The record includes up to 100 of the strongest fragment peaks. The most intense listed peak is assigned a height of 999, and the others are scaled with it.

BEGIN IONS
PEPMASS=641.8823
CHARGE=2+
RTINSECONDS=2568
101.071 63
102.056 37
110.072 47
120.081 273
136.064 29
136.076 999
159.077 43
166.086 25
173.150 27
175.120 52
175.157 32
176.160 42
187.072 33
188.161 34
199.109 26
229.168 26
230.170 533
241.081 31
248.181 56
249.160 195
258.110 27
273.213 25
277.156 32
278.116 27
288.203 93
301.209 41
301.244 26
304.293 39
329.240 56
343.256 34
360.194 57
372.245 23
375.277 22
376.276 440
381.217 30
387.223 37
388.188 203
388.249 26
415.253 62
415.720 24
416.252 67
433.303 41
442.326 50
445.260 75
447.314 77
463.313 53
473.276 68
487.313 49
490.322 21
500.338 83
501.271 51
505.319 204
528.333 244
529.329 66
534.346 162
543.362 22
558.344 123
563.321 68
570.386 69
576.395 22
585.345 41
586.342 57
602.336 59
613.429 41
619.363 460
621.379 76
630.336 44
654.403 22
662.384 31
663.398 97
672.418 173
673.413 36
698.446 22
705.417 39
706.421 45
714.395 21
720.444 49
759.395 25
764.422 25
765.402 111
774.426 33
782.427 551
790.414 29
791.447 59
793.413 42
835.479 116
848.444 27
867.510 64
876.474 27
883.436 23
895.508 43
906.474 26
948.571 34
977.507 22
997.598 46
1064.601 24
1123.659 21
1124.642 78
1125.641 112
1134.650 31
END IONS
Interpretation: (+229.16)-WFVSTGK(+229.16) 0.99
Monoisotopic mass: 1281.7487 Da
Order taken from the database: none
Annotation: 120.081 immonium F, 230.170 whole tag, 376.276 y1, 388.249 a1, 416.252 b1, 433.303 y2, 534.346 y3, 563.321 b2, 621.379 y4, 662.384 b3, 720.444 y5, 867.510 y6

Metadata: The sample derives from Rattus norvegicus. Conditions of this sample: material: adenohypophysis; multiplexed conditions: negative control and GnRH (gonadorelin) treated. The digestion used trypsin. Instrument: Q Exactive HF (fragmentation by HCD).